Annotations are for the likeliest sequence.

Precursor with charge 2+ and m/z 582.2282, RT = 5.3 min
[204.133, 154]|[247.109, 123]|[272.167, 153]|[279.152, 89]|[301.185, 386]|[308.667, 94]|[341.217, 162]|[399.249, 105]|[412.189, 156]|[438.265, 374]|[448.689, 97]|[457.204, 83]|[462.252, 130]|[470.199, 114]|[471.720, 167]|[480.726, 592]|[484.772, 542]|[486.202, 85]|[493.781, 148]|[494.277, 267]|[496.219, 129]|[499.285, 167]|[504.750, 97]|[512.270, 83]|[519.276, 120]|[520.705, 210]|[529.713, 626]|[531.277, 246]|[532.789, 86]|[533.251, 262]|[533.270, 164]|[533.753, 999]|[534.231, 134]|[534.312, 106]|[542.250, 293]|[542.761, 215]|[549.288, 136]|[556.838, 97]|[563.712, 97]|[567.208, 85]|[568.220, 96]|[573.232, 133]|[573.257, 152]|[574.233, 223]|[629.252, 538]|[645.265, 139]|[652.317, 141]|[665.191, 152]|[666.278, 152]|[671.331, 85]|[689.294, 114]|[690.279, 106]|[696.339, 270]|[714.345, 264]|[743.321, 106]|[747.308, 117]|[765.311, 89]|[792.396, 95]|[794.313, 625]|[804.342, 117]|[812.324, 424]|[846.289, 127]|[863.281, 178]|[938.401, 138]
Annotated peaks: y2 +GK 204.133, y3 +P 301.185, y5 +PT 499.285, y6 +S(+79.97) 666.278, y9++ +TSH 496.219, b6 665.191, b8 +PT 863.281, y8-H3PO4 792.396, b6-H3PO4 567.208, b8-H3PO4 765.311, parent-H3PO4++ 533.251, parent-H2O++ 573.232
Matches:
1. GDTSHS(+79.97)PTPGK	0.75
2. GDTS(+79.97)HSPTPGK	0.15
The doubt is over which residue is modified.
Precursor neutral mass: 1162.442 Da

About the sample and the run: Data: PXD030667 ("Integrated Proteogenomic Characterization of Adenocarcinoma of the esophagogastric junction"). The specimen is from Homo sapiens. The proteins underwent trypsin digestion. Instrument: autoflex.